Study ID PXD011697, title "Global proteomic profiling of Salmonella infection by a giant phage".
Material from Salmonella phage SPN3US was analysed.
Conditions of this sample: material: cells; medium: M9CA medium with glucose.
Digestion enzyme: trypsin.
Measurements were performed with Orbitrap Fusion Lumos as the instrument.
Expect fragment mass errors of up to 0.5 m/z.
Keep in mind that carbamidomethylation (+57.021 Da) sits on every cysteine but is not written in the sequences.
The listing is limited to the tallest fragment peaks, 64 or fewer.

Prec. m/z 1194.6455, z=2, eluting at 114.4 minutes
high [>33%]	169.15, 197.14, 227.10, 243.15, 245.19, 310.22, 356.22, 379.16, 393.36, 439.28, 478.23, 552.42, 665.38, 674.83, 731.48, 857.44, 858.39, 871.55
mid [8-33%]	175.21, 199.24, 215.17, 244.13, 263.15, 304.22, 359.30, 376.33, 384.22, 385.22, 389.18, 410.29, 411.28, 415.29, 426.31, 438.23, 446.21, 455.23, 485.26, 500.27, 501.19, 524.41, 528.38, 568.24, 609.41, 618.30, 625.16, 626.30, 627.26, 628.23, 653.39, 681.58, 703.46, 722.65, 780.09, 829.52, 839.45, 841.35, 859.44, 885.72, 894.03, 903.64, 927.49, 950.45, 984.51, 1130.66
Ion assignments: y2 +ED at 263.15 | y3 +I at 376.33 | y5 +EL at 618.30 | y6 +I at 731.48 | y8 +PV at 927.49 | b3 +IQH at 379.16 | b4 +V at 478.23 | b7 +PGA at 703.46 | b9 +TV at 903.64 | b12 +GGI at 1130.66
Proposed sequence: IQHVPGATVGGIW[Dioxidation]IPVIELIED (prob. 90%)
Molecular formula: C110H174N26O33
Theoretical neutral mass: 2387.2737 Da
Mass error: +1.2 ppm
Share of listed intensity explained: 16%
Protein: Virion structural protein (SPN3US_0149, G5DEP2)
Protein positions: 308-329
Taxon: Salmonella phage
Measured neutral mass: 2387.276 Da